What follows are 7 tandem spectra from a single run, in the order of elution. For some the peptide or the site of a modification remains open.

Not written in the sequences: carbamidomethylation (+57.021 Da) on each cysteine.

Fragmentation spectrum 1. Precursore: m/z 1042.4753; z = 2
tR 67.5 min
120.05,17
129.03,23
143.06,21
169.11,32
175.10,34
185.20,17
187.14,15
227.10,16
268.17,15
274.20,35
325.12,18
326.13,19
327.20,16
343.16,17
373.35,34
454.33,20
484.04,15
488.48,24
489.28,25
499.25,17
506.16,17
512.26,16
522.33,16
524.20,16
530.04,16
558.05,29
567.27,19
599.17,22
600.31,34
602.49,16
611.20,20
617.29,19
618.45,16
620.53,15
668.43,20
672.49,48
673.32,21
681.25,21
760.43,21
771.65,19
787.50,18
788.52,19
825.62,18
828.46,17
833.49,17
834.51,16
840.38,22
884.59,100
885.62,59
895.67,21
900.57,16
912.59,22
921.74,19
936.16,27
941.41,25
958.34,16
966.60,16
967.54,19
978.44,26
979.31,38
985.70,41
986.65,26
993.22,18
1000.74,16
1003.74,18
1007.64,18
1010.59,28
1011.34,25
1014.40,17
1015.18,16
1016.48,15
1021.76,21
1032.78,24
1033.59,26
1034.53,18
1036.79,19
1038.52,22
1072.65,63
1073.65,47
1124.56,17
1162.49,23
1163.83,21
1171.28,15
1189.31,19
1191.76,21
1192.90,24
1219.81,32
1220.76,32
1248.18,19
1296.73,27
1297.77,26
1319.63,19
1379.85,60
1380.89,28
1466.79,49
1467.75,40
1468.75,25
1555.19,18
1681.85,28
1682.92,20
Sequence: SGEQSQSCFSTPDALDVVR via the M+1 peak
P(correct): 0.99
Other contenders: none in contention
Formula: C85H135N25O34S; Calculated monoisotopic mass: 2081.9324 Da; Cleavages seen: 13 of 18; Species: Toxoplasma gondii
Peak annotations:
120.05 → immonium F
175.10 → y1+
274.20 → b3+ or y2+
373.35 → y3+
488.48 → y4+
489.28 → b5+
600.31 → b6-NH3+
617.29 → b6+
672.49 → y6+
673.32 → y6+ M+1
787.50 → y7+
884.59 → y8+
885.62 → y8+ M+1
985.70 → y9+
986.65 → y9+ M+1
1011.34 → b9+
1072.65 → y10+
1073.65 → y10+ M+1
1219.81 → y11+
1296.73 → b12+
1297.77 → b12+ M+1
1379.85 → y12+
1380.89 → y12+ M+1
1466.79 → y13+
1467.75 → y13+ M+1
1681.85 → y15+
1682.92 → y15+ M+1

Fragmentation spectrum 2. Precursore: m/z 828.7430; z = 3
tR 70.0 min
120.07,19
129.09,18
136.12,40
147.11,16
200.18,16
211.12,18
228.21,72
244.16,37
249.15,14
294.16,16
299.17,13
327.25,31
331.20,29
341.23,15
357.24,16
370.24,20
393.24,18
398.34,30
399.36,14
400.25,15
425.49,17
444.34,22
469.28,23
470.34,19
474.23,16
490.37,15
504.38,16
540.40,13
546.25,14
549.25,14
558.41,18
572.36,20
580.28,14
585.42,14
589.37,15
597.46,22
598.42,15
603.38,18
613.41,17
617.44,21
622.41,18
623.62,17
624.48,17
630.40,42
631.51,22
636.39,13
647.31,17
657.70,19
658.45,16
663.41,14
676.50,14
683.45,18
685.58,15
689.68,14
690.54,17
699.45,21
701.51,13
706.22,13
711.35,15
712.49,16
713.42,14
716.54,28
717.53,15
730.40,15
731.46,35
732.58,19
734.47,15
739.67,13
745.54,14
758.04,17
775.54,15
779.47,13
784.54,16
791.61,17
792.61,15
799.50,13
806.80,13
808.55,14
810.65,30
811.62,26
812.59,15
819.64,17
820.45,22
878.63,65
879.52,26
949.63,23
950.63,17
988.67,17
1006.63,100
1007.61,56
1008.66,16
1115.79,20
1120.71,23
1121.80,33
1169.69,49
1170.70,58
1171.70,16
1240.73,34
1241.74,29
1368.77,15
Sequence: VQVAAQDSSTQQAYGAFTGELSPK via the M+1 peak
P(correct): 0.99
Other contenders: none in contention
Formula: C107H167N29O39; Calculated monoisotopic mass: 2482.1976 Da; Cleavages seen: 18 of 23; Species: Toxoplasma gondii
Peak annotations:
120.07 → immonium F
136.12 → immonium Y
147.11 → y1+
200.18 → a2+
228.21 → b2+
244.16 → y2+
327.25 → b3+
331.20 → y3+
398.34 → b4+
444.34 → y4+
469.28 → b5+
597.46 → b6+
613.41 → y6-NH3+ or b12-H2O++
622.41 → b12++
630.40 → y6+
631.51 → y6+ M+1
712.49 → b7+
731.46 → y7+
732.58 → y7+ M+1
739.67 → b14++
799.50 → b8+ or y15++
878.63 → y8+
879.52 → y8+ M+1
949.63 → y9+
950.63 → y9+ M+1
1006.63 → y10+
1007.61 → y10+ M+1
1120.71 → b22++
1169.69 → y11+
1240.73 → y12+
1241.74 → y12+ M+1
1368.77 → y13+

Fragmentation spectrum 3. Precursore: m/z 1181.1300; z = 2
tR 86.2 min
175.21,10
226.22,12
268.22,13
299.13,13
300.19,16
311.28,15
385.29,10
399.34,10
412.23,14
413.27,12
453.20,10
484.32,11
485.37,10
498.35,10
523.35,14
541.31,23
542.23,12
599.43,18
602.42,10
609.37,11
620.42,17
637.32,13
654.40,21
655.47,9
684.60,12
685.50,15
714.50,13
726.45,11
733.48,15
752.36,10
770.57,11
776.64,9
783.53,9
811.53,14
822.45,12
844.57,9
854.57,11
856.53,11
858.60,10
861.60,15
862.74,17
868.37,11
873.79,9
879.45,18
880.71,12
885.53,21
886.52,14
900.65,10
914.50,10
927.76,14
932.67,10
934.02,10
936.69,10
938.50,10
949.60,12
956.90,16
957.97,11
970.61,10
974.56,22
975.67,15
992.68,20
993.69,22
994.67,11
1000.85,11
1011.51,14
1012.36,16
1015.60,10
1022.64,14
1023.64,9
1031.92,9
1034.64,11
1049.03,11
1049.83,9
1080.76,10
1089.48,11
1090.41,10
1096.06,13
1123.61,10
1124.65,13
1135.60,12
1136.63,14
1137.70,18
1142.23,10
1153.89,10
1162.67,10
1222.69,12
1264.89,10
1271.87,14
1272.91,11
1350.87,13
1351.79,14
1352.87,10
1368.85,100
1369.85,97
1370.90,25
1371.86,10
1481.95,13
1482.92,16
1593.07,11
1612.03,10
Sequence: LGPAPSNLELPPTVFLDDHTVK via the M+1 peak
P(correct): 0.99
Other contenders: none in contention
Formula: C108H170N26O33; Calculated monoisotopic mass: 2359.2424 Da; Cleavages seen: 9 of 21; Species: Toxoplasma gondii
Peak annotations:
268.22 → b3+
311.28 → a4+
484.32 → y4+
523.35 → b6+
599.43 → y5+
609.37 → a7+
620.42 → b7-NH3+
637.32 → b7+
714.50 → y6+
733.48 → b8-NH3+
861.60 → b9-H2O+
862.74 → y15++
879.45 → b9+
974.56 → y8+ or b10-H2O+
992.68 → b10+
1271.87 → y11+
1272.91 → y11+ M+1
1351.79 → y12-NH3+
1352.87 → y12-NH3+ M+1
1368.85 → y12+
1369.85 → y12+ M+1
1481.95 → y13+

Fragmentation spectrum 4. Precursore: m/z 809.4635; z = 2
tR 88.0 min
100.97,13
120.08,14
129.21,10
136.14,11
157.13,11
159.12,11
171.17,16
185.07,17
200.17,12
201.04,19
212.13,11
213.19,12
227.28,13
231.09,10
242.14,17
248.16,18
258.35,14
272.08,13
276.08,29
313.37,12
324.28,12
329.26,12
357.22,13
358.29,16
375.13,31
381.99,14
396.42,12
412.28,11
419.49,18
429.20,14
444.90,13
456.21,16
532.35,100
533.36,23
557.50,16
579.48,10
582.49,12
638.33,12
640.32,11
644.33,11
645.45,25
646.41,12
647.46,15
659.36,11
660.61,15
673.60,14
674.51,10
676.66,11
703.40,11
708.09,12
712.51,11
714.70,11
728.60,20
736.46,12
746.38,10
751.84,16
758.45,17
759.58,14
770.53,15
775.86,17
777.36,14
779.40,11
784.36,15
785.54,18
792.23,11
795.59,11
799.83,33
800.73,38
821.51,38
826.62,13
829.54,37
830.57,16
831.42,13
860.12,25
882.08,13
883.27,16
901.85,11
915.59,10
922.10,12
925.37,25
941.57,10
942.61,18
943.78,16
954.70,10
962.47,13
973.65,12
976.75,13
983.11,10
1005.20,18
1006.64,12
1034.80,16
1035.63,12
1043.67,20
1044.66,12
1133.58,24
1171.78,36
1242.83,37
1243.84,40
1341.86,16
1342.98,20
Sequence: QFVAQTLALLPPYR via the M+1 peak
P(correct): 0.99
Other contenders: none in contention
Formula: C77H121N19O19; Calculated monoisotopic mass: 1615.9086 Da; Cleavages seen: 9 of 13; Species: Toxoplasma gondii
Peak annotations:
120.08 → immonium F
136.14 → immonium Y
157.13 → y1-H2O+
248.16 → a2+
276.08 → b2+
357.22 → b3-H2O+
358.29 → b3-NH3+
375.13 → b3+
429.20 → b4-NH3+
532.35 → y4+
533.36 → y4+ M+1
645.45 → y5+
646.41 → y5+ M+1
647.46 → a6+
758.45 → y6+
770.53 → b7-H2O+
799.83 → parent-H2O++
829.54 → y7+
830.57 → y7+ M+1
942.61 → y8+
1043.67 → y9+
1044.66 → y9+ M+1
1171.78 → y10+
1242.83 → y11+
1341.86 → y12+

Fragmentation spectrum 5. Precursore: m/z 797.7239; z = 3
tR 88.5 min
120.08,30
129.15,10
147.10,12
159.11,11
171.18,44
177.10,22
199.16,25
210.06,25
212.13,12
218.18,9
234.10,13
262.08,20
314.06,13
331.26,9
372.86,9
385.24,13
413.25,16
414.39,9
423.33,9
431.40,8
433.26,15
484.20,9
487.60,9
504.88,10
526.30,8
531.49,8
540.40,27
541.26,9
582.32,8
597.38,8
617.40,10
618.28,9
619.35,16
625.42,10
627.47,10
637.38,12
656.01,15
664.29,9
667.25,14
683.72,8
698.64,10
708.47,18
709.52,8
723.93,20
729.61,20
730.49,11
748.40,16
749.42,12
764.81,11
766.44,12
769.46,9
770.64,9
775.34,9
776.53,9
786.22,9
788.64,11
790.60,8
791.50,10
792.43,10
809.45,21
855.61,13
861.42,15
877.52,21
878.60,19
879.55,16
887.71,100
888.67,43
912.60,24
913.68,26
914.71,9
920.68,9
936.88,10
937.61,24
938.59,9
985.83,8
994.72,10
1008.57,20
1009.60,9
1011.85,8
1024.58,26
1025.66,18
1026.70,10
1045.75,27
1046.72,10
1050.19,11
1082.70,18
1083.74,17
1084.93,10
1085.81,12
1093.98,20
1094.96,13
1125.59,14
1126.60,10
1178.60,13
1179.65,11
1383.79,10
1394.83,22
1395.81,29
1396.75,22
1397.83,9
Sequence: GFPTDVPPHTYAVAQTAMDMLK via the M+1 peak
P(correct): 0.99
Other contenders: none in contention
Formula: C107H164N26O32S2; Calculated monoisotopic mass: 2389.1446 Da; Cleavages seen: 10 of 21; Species: Toxoplasma gondii
Peak annotations:
120.08 → immonium F
129.15 → y1-H2O+
147.10 → y1+
177.10 → a2+
385.24 → b4-H2O+
617.40 → b6+
637.38 → y5+
708.47 → y6+
709.52 → y6+ M+1
790.60 → y14++
792.43 → y7-NH3+
809.45 → y7+
877.52 → b17++
887.71 → y16++
937.61 → y8+
938.59 → y8+ M+1
994.72 → y18++
1008.57 → y9+
1009.60 → y9+ M+1
1178.60 → y11+
1179.65 → y11+ M+1

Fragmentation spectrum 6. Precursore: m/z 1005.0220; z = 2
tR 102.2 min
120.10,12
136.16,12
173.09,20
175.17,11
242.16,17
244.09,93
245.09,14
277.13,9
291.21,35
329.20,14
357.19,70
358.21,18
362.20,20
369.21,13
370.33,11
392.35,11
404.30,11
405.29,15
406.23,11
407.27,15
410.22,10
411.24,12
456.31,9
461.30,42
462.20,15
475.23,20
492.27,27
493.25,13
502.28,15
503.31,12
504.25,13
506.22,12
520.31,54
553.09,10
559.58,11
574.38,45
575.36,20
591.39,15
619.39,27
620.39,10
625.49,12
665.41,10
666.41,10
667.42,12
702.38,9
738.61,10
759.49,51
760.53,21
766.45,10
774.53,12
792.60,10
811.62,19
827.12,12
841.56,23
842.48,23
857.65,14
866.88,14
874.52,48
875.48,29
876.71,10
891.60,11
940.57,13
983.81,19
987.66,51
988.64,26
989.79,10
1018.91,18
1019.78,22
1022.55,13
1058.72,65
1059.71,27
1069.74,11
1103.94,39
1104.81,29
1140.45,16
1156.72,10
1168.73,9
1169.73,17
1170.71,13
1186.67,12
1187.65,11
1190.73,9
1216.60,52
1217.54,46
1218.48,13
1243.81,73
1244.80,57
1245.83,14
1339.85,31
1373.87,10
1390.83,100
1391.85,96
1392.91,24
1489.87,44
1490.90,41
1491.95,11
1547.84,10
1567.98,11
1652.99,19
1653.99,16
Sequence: DGALYVFGQAIN[Deamidated]GQLGLGSK
P(correct): 0.95
Other contenders: none in contention
Formula: C90H141N23O29; Calculated monoisotopic mass: 2008.0266 Da; Cleavages seen: 16 of 19; Species: Toxoplasma gondii
Peak annotations:
120.10 → immonium F
136.16 → immonium Y
173.09 → b2+
244.09 → b3+
291.21 → y3+
329.20 → a4+
357.19 → b4+
358.21 → b4+ M+1
404.30 → y4+
461.30 → y5+
462.20 → y5+ M+1
492.27 → a5+
502.28 → b5-H2O+
520.31 → b5+
574.38 → y6+
575.36 → y6+ M+1
591.39 → a6+
619.39 → b6+
620.39 → b6+ M+1
702.38 → y7+
759.49 → y8+
760.53 → y8+ M+1
766.45 → b7+
827.12 → y16++
874.52 → y9+
875.48 → y9+ M+1
987.66 → y10+
988.64 → y10+ M+1
1022.55 → b10+
1058.72 → y11+
1059.71 → y11+ M+1
1168.73 → y12-H2O+
1186.67 → y12+
1187.65 → y12+ M+1
1243.81 → y13+
1244.80 → y13+ M+1
1390.83 → y14+
1391.85 → y14+ M+1
1489.87 → y15+
1490.90 → y15+ M+1
1652.99 → y16+
1653.99 → y16+ M+1

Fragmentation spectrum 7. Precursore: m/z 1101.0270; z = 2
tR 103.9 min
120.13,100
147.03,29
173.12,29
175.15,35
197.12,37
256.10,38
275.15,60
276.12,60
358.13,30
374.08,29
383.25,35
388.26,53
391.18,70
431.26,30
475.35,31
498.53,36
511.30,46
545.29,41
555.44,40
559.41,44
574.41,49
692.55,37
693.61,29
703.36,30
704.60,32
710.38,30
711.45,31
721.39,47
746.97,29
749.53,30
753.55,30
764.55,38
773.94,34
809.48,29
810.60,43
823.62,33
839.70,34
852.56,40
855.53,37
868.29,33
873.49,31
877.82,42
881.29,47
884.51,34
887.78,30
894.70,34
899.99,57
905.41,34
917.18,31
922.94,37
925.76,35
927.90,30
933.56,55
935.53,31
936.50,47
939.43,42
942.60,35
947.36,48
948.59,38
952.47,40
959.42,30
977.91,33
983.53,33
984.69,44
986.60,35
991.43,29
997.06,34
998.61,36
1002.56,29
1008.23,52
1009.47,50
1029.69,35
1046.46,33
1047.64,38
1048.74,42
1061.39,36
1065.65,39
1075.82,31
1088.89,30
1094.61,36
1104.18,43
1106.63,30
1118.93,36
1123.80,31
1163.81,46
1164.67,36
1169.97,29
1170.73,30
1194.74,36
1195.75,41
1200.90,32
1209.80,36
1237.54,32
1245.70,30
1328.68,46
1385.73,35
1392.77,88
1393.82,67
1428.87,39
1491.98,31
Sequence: ATFQDFVDDN[Deamidated]NVLM[Oxidation]SVLGAK
P(correct): 0.55
Other contenders: ATFQDFVDDNN[Deamidated]VLM[Oxidation]SVLGAK - 0.45
Species: Toxoplasma gondii
Peak annotations (first sequence):
120.13 → immonium F
147.03 → y1+
173.12 → b2+
275.15 → y3+
388.26 → y4+
431.26 → b4-NH3+
545.29 → b5-H2O+
574.41 → y6+
710.38 → b6+
721.39 → y7+
809.48 → b7+
933.56 → y9+
1047.64 → y10+
1065.65 → y19++
1392.77 → y13+
1393.82 → y13+ M+1

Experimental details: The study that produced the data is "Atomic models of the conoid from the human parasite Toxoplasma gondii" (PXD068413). Sample origin: Toxoplasma gondii. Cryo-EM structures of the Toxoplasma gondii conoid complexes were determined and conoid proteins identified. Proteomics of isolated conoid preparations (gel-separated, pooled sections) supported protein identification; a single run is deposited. Isolated conoid preparation run on 12% Bis-Tris SDS-PAGE, lanes cut into three sections and pooled, in-gel trypsin digestion; 2 h gradient on C18 CSH nanocolumn, Orbitrap Eclipse OT-IT-HCD. Digestion: trypsin. The mass spectrometer used for acquisition was Orbitrap Eclipse. The fragment scans are low resolution (about ±0.5 m/z).